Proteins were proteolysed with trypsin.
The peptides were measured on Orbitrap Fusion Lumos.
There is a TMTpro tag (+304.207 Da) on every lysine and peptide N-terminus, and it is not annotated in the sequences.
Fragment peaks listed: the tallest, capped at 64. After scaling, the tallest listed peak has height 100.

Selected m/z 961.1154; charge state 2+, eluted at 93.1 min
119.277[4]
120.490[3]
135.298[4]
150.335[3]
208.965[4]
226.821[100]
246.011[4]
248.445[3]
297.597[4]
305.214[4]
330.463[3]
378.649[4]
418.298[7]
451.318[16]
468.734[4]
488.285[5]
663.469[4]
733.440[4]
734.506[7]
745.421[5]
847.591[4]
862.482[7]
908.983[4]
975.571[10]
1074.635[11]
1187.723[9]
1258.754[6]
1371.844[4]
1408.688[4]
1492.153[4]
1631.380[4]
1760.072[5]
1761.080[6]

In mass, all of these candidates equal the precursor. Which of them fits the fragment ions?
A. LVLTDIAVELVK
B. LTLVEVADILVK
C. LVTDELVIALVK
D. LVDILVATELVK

Select C (LVTDELVIALVK).

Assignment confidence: very strong
Annotated peaks: {"305.214": "cleaved tag", "418.298": "b1", "451.318": "y1", "663.469": "y3", "733.440": "b4", "734.506": "y4", "847.591": "y5", "862.482": "b5", "975.571": "b6", "1074.635": "b7", "1187.723": "b8", "1258.754": "b9", "1371.844": "b10"}